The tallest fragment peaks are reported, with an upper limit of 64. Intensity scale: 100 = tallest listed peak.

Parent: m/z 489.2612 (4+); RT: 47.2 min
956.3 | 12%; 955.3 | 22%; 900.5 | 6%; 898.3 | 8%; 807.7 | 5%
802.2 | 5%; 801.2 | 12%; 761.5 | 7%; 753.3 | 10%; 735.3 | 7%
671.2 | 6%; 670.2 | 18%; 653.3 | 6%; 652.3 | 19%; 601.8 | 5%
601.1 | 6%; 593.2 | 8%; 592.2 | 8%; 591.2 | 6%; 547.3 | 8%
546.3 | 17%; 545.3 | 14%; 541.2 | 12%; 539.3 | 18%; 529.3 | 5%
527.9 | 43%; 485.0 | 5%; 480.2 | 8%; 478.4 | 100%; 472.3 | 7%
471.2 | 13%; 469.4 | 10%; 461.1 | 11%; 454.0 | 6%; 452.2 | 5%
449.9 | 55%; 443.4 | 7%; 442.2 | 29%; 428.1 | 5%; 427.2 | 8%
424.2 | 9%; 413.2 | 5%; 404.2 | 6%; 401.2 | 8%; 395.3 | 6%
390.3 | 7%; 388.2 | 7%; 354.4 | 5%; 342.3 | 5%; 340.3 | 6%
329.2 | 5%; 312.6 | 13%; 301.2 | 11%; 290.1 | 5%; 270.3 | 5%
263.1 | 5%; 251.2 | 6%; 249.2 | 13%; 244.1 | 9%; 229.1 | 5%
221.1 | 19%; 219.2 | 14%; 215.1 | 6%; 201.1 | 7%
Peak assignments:
  290.1 y2 +DR
  427.2 y3 +H
  541.2 y4 +N
  670.2 y5 +E
  801.2 y6 +M
  898.3 y7 +P
  955.3 y8 +G
  478.4 y8^2
  527.9 y9^2 +V
  601.1 y10^2 +F
  201.1 b2 +SL
  329.2 b3 +K
  442.2 b4 +L
  539.3 b5 +P
  753.3 b7 +IT
  900.5 b8 +F
  424.2 b4-H2O
  735.3 b7-H2O
  301.2 a3
  401.2 y6^2 or y10^3
  671.2 y5 M+1
  802.2 y6 M+1
  956.3 y8 M+1
Putative IDs:
- SLKLPITFVGPMENHDR: 99%
Calculated monoisotopic mass: 1953.0142 Da
From protein: Uncharacterized protein YtoQ (ytoQ, O34305)
Position in protein: 25-41
Precursor neutral mass: 1953.016 Da

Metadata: Origin (species): Bacillus subtilis subsp. subtilis NCIB 3610 = ATCC 6051 = DSM 10. The peptides result from digestion with trypsin. Precursors were fragmented using HCD. Fragment tolerance: 0.5 m/z.